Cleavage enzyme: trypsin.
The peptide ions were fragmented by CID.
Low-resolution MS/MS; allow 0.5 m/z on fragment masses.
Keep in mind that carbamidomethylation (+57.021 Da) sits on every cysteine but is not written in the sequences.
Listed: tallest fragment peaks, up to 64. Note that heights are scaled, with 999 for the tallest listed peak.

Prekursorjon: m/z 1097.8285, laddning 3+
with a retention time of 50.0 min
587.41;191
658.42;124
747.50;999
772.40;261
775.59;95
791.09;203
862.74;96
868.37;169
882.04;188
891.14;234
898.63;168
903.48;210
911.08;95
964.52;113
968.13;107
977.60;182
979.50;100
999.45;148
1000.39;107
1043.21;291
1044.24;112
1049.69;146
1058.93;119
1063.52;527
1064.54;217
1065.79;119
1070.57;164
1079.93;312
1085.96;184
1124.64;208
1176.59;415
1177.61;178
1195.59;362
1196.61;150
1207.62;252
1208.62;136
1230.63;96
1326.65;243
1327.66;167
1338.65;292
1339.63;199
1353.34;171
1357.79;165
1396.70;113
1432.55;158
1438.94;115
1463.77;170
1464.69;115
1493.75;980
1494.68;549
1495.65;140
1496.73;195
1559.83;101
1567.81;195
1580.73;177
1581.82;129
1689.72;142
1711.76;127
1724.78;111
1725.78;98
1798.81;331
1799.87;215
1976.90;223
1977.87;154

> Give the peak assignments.
587.41 → y5
658.42 → y6 +A
772.40 → y7 +N
903.48 → y8 +M
1063.52 → y9 +C
1176.59 → y10 +L
1339.63 → y11 +Y
1396.70 → y12 +G
1493.75 → y13 +P
747.50 → y13 2+
1580.73 → y14 +S
791.09 → y14 2+
1724.78 → y16 +GS
898.63 → y17 2+ +A
977.60 → y19 2+ +GT
1043.21 → y20 2+ +M
1357.79 → y26 2+
979.50 → b9
1338.65 → b12 +DIM
1496.73 → b14 +GT
1567.81 → b15 +A
1711.76 → b17 +GS
1798.81 → b18 +S
1058.93 → b21 2+ +PGY
1353.34 → b26 2+
1438.94 → b28 2+ +GN
775.59 → b15-H2O 2+
891.14 → b18-H2O 2+
968.13 → b20-H2O 2+
1049.69 → b21-H2O 2+
1207.62 → b11 or y23 2+
1064.54 → y9 13C
1177.61 → y10 13C
1494.68 → y13 13C
1581.82 → y14 13C
1725.78 → y16 13C
1799.87 → b18 13C

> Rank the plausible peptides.
GLDEYGDKTDIMGTAGSSPGYLCMNAGNQLR (prob. 0.99)

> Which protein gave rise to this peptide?
Peptidase M11 gametolysin domain-containing protein (CHLRE_09g396772v5, A0A2K3DEM9), residues 311 to 341.

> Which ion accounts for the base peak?
The signal at m/z 747.50 corresponds to y13 2+, namely the last 13 residues (PGYLCMNAGNQLR), charge 2+.

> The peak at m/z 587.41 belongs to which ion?
The peak at m/z 587.41 belongs to y5, i.e. the last 5 residues (GNQLR), charge 1+.

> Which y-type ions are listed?
y5, y6, y7, y8, y9, y10, y11, y12, y13, y14, y16, y17, y19, y20 and y26.